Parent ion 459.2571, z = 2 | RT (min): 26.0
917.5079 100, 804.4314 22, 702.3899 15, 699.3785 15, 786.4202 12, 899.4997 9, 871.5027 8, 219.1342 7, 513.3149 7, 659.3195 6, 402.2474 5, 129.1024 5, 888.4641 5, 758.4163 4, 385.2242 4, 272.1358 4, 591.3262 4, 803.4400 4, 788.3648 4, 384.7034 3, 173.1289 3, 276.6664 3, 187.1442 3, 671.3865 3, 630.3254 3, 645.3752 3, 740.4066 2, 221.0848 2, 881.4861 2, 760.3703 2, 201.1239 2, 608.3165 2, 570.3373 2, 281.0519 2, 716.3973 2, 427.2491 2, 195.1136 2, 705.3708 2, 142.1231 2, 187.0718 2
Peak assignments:
* 201.1239 = y2-H2O
* 219.1342 = y2
* 272.1358 = b2
* 276.6664 = b5-H2O^2+
* 384.7034 = b7-H2O^2+
* 385.2242 = b3
* 513.3149 = b4
* 570.3373 = b5
* 671.3865 = a6
* 699.3785 = b6
* 917.5079 = p
Peptide call: RDIKGESL (99%)
Molecular formula: C38H68N12O14
Theoretical neutral mass: 916.4978 Da
Mass error: +2.0 ppm
Share of listed intensity explained: 52%
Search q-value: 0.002

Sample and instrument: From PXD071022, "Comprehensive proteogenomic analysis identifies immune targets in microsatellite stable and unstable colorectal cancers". Sample species: Homo sapiens. Experimental condition: material: primary tumor tissue (colon); clinical group: colorectal adenocarcinoma; extract: HLA class I peptides (W6/32 immunoprecipitation). Was there a digestion step? No, the peptides were measured without protease treatment. The instrument used was Orbitrap Ascend.